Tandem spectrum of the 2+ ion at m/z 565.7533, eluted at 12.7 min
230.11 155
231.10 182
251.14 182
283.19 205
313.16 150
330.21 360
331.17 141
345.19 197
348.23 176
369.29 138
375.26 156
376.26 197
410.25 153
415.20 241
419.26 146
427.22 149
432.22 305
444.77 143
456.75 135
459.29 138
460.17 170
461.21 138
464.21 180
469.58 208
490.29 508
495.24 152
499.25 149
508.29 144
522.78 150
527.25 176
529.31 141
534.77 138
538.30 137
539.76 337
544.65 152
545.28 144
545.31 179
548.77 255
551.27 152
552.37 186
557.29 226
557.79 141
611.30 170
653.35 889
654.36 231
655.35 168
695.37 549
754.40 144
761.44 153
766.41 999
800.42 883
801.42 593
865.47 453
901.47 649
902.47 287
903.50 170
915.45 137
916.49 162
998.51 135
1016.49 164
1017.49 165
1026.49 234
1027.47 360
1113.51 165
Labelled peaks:
- b2, 230.11
- b3-18, 313.16
- y3, 375.26
- b4-18, 460.17
- y4, 490.29
- y5, 653.35
- y5 13C, 654.36
- y6, 800.42
- y6 13C, 801.42
- y7, 901.47
- y7 13C, 902.47
- y8-18, 998.51
- y8, 1016.49
Proposed peptide: NDTFYDEVK [99%]
Precursor mass error: -0.6 ppm | Matched intensity: 32% | Backbone bonds with an ion: 6 of 8 | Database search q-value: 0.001 | From protein: [PSI+] induction protein 2 (PIN2, Q12057) | Position in protein: 132-140 | Species: Saccharomyces cerevisiae | Neutral mass: 1129.492 Da

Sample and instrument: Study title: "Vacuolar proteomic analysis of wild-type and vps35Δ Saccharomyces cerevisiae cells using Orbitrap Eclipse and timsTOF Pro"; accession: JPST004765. Organism: Saccharomyces cerevisiae. Experimental condition: strain: BY4741; material: isolated vacuoles; genotype: vps35 deletion; time: stationary phase. Digestion protease: trypsin. Expect fragment mass errors of up to 0.5 m/z.